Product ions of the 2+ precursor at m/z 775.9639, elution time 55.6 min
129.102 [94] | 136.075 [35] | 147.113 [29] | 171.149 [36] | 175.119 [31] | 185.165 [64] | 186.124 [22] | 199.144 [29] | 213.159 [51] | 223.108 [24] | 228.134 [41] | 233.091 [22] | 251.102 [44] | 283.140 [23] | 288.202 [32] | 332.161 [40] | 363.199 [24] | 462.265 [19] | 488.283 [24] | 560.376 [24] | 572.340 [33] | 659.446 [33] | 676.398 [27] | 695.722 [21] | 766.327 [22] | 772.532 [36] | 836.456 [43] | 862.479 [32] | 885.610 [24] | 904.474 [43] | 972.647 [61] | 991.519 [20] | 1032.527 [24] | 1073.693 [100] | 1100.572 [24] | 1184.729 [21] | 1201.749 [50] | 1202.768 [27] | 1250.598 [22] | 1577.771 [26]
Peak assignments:
129.102,y(1)-H2O
136.075,imm. Y
147.113,y(1)
223.108,a(2)
233.091,b(2)-H2O
251.102,b(2)
332.161,b(3)-H2O
560.376,y(5)
659.446,y(6)
772.532,y(7)
885.610,y(8)
972.647,y(9)
1073.693,y(10)
1184.729,y(11)-NH3
1201.749,y(11)
Matches:
1. YSVQTSLIVATLKK, high, 99%
Precursor mass error: +3.4 ppm
Share of listed intensity explained: 46%
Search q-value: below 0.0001
Organism: Mus musculus
Order taken from the database: Y1-S2, A10-K13
Likely co-fragmented peptide: QGDEEEWTIVSTR (2+, m/z 775.36): y(1) 175.119, y(3) 363.199, y(4) 462.265, y(6) 676.398, y(7) 862.479, y(8) 991.519

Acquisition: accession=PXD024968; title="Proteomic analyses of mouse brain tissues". Species: Mus musculus. The protein sample was treated with trypsin for digestion. Data were collected with HCD fragmentation on Q Exactive HF.